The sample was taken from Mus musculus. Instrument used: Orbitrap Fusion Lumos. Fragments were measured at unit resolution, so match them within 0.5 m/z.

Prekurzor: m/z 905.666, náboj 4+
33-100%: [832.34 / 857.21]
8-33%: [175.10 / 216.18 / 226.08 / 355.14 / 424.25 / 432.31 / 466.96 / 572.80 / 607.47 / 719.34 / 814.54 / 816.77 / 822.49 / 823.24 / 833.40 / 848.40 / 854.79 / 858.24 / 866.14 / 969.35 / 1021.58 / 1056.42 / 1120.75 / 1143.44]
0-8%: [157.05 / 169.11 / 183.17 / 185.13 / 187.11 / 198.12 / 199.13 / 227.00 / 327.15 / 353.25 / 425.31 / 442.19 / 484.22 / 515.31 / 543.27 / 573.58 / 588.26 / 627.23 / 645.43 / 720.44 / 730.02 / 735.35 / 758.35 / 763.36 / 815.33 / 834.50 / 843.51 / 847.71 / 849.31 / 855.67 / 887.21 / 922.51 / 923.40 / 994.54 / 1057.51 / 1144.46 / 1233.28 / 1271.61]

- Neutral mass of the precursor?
  Neutral mass: 3618.635 Da; formula: (m/z − 1.00728) × 4.

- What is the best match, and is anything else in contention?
  SQQDEGIVTVPQES[+79.9663]PTASSLTLQSSHPTSDQER 0.95

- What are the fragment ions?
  [(175.10, "y1"), (432.31, "y3"), (735.35, "y6"), (832.34, "y7"), (969.35, "y8"), (1056.42, "y9"), (1143.44, "y10"), (1271.61, "y11"), (843.51, "y15 2+"), (922.51, "y17 2+"), (1021.58, "y19 2+"), (216.18, "b2"), (588.26, "b5"), (758.35, "b7"), (857.21, "b8"), (1057.51, "b10"), (157.05, "y1-H2O"), (1120.75, "y21-H3PO4 2+"), (198.12, "b2-H2O"), (199.13, "b2-NH3"), (327.15, "b3-NH3"), (442.19, "b4-NH3"), (627.23, "b6-H2O"), (833.40, "y7 M+1"), (858.24, "b8 M+1"), (1144.46, "y10 M+1")]

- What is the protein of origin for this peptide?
  NAC-alpha domain-containing protein 1 (Nacad, Q5SWP3), residues 765 to 797.